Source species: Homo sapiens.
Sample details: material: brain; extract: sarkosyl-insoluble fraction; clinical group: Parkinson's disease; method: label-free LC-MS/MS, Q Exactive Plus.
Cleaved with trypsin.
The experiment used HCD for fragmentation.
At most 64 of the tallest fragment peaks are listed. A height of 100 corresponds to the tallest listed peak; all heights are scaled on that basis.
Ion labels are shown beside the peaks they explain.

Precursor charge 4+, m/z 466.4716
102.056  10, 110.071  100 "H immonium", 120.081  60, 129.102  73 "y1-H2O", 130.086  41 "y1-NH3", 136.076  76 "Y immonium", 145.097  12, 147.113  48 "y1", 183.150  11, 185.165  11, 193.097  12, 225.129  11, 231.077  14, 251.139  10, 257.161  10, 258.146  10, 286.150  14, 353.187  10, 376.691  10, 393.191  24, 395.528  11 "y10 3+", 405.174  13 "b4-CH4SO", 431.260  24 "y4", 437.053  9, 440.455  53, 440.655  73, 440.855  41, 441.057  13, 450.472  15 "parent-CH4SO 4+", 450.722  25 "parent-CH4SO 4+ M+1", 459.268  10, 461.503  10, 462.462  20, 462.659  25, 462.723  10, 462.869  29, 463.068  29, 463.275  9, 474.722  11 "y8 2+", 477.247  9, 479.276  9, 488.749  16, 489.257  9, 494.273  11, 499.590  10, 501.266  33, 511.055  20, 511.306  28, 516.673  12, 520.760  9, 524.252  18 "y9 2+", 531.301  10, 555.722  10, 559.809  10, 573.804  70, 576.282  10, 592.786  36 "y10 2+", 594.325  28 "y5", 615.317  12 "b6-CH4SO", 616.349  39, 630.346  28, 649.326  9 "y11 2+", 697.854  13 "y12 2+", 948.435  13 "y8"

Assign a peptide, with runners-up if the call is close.
M[Oxidation]GYTPLHVGC[Carbamidomethyl]HYGNIK
Match confidence: near certain, 99%
Alternative assignments: none close

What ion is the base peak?
At m/z 110.071 the ion is H immonium, which denotes the immonium ion of histidine.

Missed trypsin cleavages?
No missed sites.

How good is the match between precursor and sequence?
Calculated m/z 466.4724 implies an error of -1.6 ppm.